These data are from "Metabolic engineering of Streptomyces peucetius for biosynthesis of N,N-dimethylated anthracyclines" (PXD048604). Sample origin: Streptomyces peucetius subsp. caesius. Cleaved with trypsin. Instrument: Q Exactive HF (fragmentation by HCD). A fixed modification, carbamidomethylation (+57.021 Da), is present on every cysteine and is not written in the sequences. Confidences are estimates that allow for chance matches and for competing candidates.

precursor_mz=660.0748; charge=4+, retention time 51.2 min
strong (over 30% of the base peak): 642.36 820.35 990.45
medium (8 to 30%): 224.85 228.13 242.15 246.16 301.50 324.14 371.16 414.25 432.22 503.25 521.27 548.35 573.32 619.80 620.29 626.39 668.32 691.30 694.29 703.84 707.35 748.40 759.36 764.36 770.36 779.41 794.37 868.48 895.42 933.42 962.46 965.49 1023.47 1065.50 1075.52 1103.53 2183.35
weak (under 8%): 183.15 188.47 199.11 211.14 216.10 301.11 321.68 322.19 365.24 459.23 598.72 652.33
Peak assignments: no ion series assigned
Putative peptide: no reliable match